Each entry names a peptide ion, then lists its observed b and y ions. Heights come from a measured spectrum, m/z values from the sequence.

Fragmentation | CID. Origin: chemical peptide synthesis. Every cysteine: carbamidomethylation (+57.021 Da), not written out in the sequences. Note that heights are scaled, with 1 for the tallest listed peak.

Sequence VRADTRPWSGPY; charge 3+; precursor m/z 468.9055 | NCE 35
182.081|0.002 y1
221.624|0.001 b4^2
256.177|0.001 b2
272.148|0.001 b5^2
279.134|0.122 y2
327.214|0.001 b3
336.155|0.028 y3
350.198|0.052 b6^2
398.725|0.005 b7^2
423.187|0.017 y4
431.714|0.001 y7^2
442.241|0.036 b4
482.238|0.027 y8^2
491.764|0.044 b8^2
535.281|0.066 b9^2
539.751|0.001 y9^2
543.289|0.001 b5
563.791|1.000 b10^2
575.270|0.001 y10^2
609.267|0.001 y5
612.318|0.017 b11^2
653.320|0.002 y11^2
706.320|0.016 y6

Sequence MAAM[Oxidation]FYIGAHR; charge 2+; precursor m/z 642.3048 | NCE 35
203.085|0.082 b2
274.122|0.120 b3
277.164|0.090 y5^2
312.178|0.321 y2
383.215|0.305 y3
421.157|0.119 b4
432.230|0.103 y7^2
440.236|0.897 y4
505.747|0.308 y8^2
541.266|1.000 y9^2
553.320|0.702 y5
555.249|0.381 b10^2
568.226|0.135 b5
576.785|0.476 y10^2
716.384|0.816 y6
731.289|0.167 b6
844.373|0.273 b7
863.452|0.608 y7
901.395|0.101 b8
972.432|0.118 b9
1010.488|0.197 y8
1081.525|0.134 y9
1109.491|0.157 b10
1152.562|0.042 y10

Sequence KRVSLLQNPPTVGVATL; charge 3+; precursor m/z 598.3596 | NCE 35
233.150|0.093 y2
285.203|0.003 b2
292.698|0.001 b5^2
304.187|0.023 y3
349.240|0.005 b6^2
384.272|0.003 b3
403.255|0.002 y4
413.269|0.069 b7^2
460.277|0.018 y5
470.290|0.141 b8^2
471.304|0.011 b4
518.817|0.043 b9^2
559.345|0.016 y6
567.343|0.007 b10^2
584.388|0.012 b5
617.867|0.041 b11^2
667.401|0.062 b12^2
695.912|0.080 b13^2
697.472|0.027 b6
745.446|0.538 b14^2
757.445|0.002 y8
780.965|1.000 b15^2
825.531|0.032 b7
831.489|0.859 b16^2
854.498|0.018 y9
939.573|0.044 b8
968.541|0.007 y10
1209.684|0.001 y12

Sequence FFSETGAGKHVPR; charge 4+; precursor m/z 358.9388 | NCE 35
136.589|0.012 y2^2
170.105|0.004 y4^3
212.803|0.005 y5^3
231.810|0.011 y6^3
272.172|0.137 y2
274.496|0.002 y8^3
295.144|0.125 b2
318.701|0.013 y5^2
347.211|0.112 y6^2
351.193|0.001 y10^3
354.838|0.001 b10^3
371.240|0.044 y3
382.730|0.142 y7^2
387.861|0.056 b11^3
411.241|0.620 y8^2
420.212|0.012 b12^3
429.226|1.000 y12^3
461.764|0.460 y9^2
508.299|0.057 y4
511.219|0.035 b4
526.286|0.092 y10^2
531.754|0.043 b10^2
569.802|0.040 y11^2
581.288|0.002 b11^2
612.266|0.005 b5
636.394|0.001 y5
643.336|0.001 y12^2
669.288|0.007 b6
693.415|0.001 y6
740.325|0.001 b7
764.453|0.001 y7
797.346|0.001 b8
821.474|0.001 y8
925.441|0.001 b9